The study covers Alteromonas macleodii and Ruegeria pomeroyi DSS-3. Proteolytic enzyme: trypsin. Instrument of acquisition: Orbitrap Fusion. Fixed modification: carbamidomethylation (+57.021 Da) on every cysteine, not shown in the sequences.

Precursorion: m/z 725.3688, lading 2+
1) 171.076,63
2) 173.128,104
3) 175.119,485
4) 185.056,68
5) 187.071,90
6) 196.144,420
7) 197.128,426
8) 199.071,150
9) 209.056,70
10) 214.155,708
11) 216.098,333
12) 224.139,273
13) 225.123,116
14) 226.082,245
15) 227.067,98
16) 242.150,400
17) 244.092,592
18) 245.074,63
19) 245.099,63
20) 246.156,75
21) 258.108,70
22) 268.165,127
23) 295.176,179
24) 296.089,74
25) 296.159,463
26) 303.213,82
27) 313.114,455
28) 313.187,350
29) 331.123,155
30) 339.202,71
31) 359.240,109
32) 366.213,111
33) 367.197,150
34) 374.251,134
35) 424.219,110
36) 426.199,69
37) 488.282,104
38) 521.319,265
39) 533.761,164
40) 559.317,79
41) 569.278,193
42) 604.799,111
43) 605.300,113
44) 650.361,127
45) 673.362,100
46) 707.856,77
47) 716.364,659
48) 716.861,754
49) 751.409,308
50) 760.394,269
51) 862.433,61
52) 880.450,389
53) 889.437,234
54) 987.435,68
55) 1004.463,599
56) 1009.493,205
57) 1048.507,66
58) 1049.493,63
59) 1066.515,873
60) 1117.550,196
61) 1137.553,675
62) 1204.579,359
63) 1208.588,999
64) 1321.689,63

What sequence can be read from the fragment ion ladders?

The precursor's neutral mass is 1448.723 Da, given m/z 725.3688 and charge 2+.

Here is the y series, read from the C-terminus and starting from water plus a proton (19.018):
y1 175.119: +156.101 = R
y2 303.213: +128.094 = K
y3 374.251: +71.038 = A
y4 521.319: +147.068 = F
y5 650.361: +129.042 = E
y6 751.409: +101.048 = T
y7 880.450: +129.041 = E
y8 1009.493: +129.043 = E
y9 1066.515: +57.022 = G
y10 1137.553: +71.038 = A
y11 1208.588: +71.035 = A
Last y ion to whole peptide (MH+): 241.14 = tentatively L/I + Q, order unknown

b series, N-terminal residue first, counted from a proton (1.007):
b2 242.150: +241.143 = tentatively L/I + Q, order unknown
b3 313.187: +71.037 = A

What the steps support is <241.143>AAGEETEFAKR; they leave the rest open.

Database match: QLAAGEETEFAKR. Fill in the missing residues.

241.143: QL, 241.143 by calculation
Its calculated mass is 1448.726 Da, and the precursor gives 1448.723.

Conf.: high
Peak labels: 175.119 (y1) | 187.071 (GE internal) | 214.155 (a2) | 224.139 (b2-H2O) | 225.123 (b2-NH3) | 242.150 (b2) | 258.108 (AGE internal) | 295.176 (b3-H2O) | 296.159 (b3-NH3) | 303.213 (y2) | 313.187 (b3) | 366.213 (b4-H2O) | 367.197 (b4-NH3) | 374.251 (y3) | 424.219 (b5-NH3) | 521.319 (y4) | 533.761 (y9²⁺) | 569.278 (y10²⁺) | 604.799 (y11²⁺) | 605.300 (y11²⁺+i) | 650.361 (y5) | 716.364 (prec-H2O²⁺) | 716.861 (prec-NH3²⁺) | 751.409 (y6) | 862.433 (y7-H2O) | 880.450 (y7) | 1009.493 (y8) | 1048.507 (y9-H2O) | 1049.493 (y9-NH3) | 1066.515 (y9) | 1137.553 (y10) | 1208.588 (y11)
Likely interfering peptide: NESIDESNAELAR, 2+, precursor 724.34. Ions: 244.092 (b2) | 246.156 (y2) | 331.123 (b3) | 359.240 (y3) | 488.282 (y4) | 559.317 (y5) | 673.362 (y6) | 760.394 (y7) | 889.437 (y8) | 1004.463 (y9) | 1117.550 (y10) | 1204.579 (y11)